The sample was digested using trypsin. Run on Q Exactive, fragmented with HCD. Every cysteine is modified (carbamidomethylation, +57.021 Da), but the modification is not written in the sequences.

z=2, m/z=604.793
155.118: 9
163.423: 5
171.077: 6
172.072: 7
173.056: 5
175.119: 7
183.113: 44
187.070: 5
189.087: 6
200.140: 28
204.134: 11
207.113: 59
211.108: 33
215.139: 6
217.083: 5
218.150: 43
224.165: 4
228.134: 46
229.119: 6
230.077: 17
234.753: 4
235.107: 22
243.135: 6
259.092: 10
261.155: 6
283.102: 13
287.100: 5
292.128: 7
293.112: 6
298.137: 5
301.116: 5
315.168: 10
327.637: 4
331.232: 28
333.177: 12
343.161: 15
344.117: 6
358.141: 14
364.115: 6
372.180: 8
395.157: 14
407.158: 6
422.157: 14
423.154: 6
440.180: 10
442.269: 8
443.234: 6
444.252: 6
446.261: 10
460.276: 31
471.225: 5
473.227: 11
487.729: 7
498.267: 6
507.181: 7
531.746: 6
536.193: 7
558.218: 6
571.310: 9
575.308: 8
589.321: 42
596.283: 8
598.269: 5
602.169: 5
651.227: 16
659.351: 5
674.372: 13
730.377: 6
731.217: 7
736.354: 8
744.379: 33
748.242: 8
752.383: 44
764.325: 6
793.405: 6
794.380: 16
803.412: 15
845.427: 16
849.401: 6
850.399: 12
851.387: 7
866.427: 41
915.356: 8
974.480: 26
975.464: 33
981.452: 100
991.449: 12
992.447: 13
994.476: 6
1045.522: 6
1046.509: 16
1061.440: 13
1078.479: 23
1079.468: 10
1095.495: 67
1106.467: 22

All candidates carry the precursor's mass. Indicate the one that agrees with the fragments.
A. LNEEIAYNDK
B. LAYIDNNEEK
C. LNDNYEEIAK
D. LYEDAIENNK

Answer: C
Matched ions (b and y): 3 for A, 1 for B, 10 for C and 2 for D.

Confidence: 99%
Ion assignments:
a2: 200.140
b2-NH3: 211.108
EI-CO internal: 215.139
y2: 218.150
b2: 228.134
ND internal: 230.077
EI internal: 243.135
EE internal: 259.092
YE internal: 293.112
a3: 315.168
y3: 331.232
b3: 343.161
NDN internal: 344.117
NYE internal: 407.158
YEE internal: 422.157
b4-NH3: 440.180
y4-H2O: 442.269
y4: 460.276
NDNY internal: 507.181
y5-H2O: 571.310
y5: 589.321
precursor-NH3²⁺: 596.283
y6: 752.383
y7-NH3: 849.401
y7: 866.427
y8: 981.452
y9-NH3: 1078.479
y9: 1095.495